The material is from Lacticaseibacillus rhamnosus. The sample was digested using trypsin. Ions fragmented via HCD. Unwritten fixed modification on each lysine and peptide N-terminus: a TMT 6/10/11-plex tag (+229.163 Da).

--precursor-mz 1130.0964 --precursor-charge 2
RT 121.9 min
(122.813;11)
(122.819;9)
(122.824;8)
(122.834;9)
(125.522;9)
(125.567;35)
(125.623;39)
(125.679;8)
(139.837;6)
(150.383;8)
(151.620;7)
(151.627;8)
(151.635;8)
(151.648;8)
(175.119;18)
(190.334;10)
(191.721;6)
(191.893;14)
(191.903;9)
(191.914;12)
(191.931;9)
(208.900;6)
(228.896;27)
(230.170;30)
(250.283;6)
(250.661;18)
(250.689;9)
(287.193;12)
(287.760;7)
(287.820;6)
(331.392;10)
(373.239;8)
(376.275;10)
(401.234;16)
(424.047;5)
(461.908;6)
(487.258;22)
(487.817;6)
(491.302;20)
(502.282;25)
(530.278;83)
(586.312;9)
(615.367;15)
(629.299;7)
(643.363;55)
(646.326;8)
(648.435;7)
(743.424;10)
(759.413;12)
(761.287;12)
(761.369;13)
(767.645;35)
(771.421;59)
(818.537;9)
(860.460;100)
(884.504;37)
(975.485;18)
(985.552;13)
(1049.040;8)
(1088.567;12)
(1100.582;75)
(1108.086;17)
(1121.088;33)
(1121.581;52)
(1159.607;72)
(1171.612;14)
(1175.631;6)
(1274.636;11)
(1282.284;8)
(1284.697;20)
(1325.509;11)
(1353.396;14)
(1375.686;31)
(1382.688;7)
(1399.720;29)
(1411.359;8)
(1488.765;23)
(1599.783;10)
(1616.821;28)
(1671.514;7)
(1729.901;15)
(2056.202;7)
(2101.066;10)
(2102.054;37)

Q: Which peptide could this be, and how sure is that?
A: GNEIQLTDAIDTLNQTQR [99%]

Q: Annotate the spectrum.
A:
175.12 → y1
230.17 → intact tag
287.19 → b1
373.24 → a2
401.23 → b2
502.28 → a3
530.28 → b3
615.37 → a4
629.30 → y5-NH3
643.36 → b4
646.33 → y5
743.42 → a5
759.41 → y6
771.42 → b5
860.46 → y7
884.50 → b6
975.49 → y8
985.55 → b7
1088.57 → y9
1100.58 → b8
1121.09 → parent-H2O++
1121.58 → parent-NH3++
1159.61 → y10
1171.61 → b9
1274.64 → y11
1284.70 → b10
1375.69 → y12
1382.69 → b11-NH3
1399.72 → b11
1488.77 → y13
1599.78 → y14-NH3
1616.82 → y14
1729.90 → y15

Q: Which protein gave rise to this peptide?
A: UTP--glucose-1-phosphate uridylyltransferase (gtaB, A0A6N2Y298), residues 228 to 245 (shared; other genes: 1).

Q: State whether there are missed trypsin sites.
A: No missed sites.

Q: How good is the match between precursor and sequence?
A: +3.4 ppm, based on a calculated m/z of 1130.0925.

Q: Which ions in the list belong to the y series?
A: y1, y5, y6, y7, y8, y9, y10, y11, y12, y13, y14 and y15.